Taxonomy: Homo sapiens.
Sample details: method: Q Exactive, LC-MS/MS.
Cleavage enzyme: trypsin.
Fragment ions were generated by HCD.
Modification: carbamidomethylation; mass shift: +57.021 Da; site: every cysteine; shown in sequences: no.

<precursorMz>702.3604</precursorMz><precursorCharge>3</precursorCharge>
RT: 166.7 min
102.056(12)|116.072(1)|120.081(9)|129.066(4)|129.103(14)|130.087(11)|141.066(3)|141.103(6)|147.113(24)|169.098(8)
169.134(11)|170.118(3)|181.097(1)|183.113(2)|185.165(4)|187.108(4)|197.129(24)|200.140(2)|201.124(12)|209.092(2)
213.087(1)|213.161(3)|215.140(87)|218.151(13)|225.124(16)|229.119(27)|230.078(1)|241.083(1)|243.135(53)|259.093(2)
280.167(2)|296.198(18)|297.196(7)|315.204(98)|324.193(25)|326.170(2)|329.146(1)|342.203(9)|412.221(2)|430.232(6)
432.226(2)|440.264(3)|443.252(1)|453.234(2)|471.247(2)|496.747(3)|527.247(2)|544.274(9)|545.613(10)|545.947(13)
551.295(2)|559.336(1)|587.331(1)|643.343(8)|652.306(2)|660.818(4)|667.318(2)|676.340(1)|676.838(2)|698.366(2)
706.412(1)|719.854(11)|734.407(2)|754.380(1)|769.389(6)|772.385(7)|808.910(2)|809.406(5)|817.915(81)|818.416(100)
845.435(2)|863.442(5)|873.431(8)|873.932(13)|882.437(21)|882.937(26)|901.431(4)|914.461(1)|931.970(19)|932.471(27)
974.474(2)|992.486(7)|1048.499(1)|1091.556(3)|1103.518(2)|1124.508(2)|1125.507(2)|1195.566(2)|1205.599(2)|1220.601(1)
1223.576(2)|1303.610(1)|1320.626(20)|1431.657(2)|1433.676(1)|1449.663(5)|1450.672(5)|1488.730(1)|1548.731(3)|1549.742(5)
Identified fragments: 147.113 (y1 +K), 218.151 (y2 +A), 315.204 (y3 +P), 430.232 (y4 +D), 544.274 (y5 +N), 643.343 (y6 +V), 772.385 (y7 +E), 901.431 (y8 +E), 1048.499 (y9 +F), 1195.566 (y10 +F), 676.340 (y11++ +R), 719.854 (y12++ +S), 769.389 (y13++ +V), 817.915 (y14++ +P), 882.437 (y15++ +E), 931.970 (y16++ +V), 243.135 (b2 +EL), 342.203 (b3 +V), 471.247 (b4 +E), 129.103 (y1-H2O), 130.087 (y1-NH3), 200.140 (y2-H2O), 201.124 (y2-NH3), 412.221 (y4-H2O), 527.247 (y5-NH3), 754.380 (y7-H2O), 808.910 (y14-H2O++), 809.406 (y14-NH3++), 873.431 (y15-H2O++), 873.932 (y15-NH3++), 225.124 (b2-H2O), 324.193 (b3-H2O), 453.234 (b4-H2O), 102.056 (a1), 215.140 (a2), 443.252 (a4), 141.103 (internal PA-CO), 169.098 (internal PA), 169.134 (internal PV-CO), 185.165 (internal LV-CO), 187.108 (internal VS), 197.129 (internal PV), 213.087 (internal DP), 213.161 (internal LV), 229.119 (internal VE), 230.078 (internal ND), 241.083 (internal EE-H2O), 259.093 (internal EE), 326.170 (internal VEP), 329.146 (internal VND), 440.264 (internal PVSR), 587.331 (internal PVSRF), 120.081 (F immonium), 676.838 (y11++ M+1), 818.416 (y14++ M+1), 882.937 (y15++ M+1), 932.471 (y16++ M+1)
Leading candidate: ELVEPVSRFFEEVNDPAK 0.99
Mass error: +5.5 ppm | Bond coverage: 16 of 17 | Precursor neutral mass: 2104.059 Da | Residues whose order the peaks leave open: E1-L2